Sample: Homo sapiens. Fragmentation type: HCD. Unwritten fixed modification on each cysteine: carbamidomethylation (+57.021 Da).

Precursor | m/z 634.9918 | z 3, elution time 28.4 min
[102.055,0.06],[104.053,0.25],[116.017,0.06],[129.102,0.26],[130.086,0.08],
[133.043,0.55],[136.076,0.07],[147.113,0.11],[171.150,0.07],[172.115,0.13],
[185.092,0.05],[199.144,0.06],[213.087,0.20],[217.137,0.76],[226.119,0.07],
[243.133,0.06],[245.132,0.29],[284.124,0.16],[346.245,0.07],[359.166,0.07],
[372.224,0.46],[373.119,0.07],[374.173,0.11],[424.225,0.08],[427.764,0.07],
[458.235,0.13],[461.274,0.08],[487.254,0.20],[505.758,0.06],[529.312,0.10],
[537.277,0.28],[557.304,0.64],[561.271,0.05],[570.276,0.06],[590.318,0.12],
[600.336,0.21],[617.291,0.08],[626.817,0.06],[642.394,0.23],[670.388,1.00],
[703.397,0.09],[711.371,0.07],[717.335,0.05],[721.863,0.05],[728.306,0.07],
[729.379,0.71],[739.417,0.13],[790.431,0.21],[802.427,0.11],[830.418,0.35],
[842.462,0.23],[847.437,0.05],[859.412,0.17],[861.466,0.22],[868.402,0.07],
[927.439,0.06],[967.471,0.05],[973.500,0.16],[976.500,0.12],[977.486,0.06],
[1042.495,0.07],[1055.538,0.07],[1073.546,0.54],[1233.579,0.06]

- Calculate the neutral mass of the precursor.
  1901.954 Da, which is the difference m/z − 1.00728 multiplied by 3.

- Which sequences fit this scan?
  {"SRDVVICPDASLEDAKK": "99%"}

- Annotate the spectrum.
  imm. E = 102.055, y1-H2O = 129.102, y1-NH3 = 130.086, imm. C(cam) = 133.043, y1 = 147.113, internal-PDA = 284.124, y3 = 346.245, b3 = 359.166, internal-CPD = 373.119, b4 = 458.235, y4 = 461.274, a5 = 529.312, y10²⁺ = 537.277, b5 = 557.304, y5 = 590.318, y11²⁺ = 617.291, a6 = 642.394, b6 = 670.388, y6 = 703.397, y7 = 790.431, a7 = 802.427, b7 = 830.418, y8 = 861.466, y9 = 976.500, b9 = 1042.495, y10-H2O = 1055.538, y10 = 1073.546, y11 = 1233.579

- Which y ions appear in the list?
  y1, y3, y4, y5, y6, y7, y8, y9, y10 and y11.

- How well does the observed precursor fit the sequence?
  +1.0 ppm, based on a calculated m/z of 634.9912.